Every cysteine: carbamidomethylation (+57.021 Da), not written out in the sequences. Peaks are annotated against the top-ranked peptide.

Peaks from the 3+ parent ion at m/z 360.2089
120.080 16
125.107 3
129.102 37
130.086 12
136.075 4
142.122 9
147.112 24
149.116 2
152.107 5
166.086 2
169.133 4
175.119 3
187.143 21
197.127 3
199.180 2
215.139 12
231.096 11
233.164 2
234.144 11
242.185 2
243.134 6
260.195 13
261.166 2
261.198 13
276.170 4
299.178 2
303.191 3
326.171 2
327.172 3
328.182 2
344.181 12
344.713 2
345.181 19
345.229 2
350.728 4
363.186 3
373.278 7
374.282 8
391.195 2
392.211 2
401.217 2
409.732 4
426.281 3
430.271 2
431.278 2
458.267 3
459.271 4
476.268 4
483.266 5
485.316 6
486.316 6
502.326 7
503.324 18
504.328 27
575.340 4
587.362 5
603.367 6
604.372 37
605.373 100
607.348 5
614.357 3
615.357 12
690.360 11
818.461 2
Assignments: {"imm(F)": 120.080, "y1-18": 129.102, "y1-17": 130.086, "y1": 147.112, "a2": 233.164, "y2": 234.144, "y3-18": 345.181, "y3": 363.186, "FKD internal": 391.195, "y7-17^2": 401.217, "y7^2": 409.732, "y4": 476.268, "y8^2": 483.266, "y5": 575.340, "y6": 690.360, "y7": 818.461}
Putative peptide: IFKDVLESK
Reliability: 0.99
Mods: none | Theoretical neutral mass: 1077.6070 Da | Mass error: -2.0 ppm | Source protein: Transcription initiation factor IIB (ttb-1, O16991) | Taxon: Caenorhabditis elegans

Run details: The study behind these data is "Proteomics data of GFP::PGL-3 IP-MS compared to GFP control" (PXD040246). Sampled organism(s): Caenorhabditis elegans. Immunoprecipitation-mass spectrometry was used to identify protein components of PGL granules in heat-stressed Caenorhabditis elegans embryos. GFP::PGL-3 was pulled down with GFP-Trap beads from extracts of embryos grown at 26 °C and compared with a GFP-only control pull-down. Sample conditions: material: embryos; treatment: heat stress (26 °C); extract: GFP-Trap immunoprecipitation. The proteins were cleaved with trypsin. Mass spectrometer: Orbitrap Exploris 480. Fragmentation method: HCD.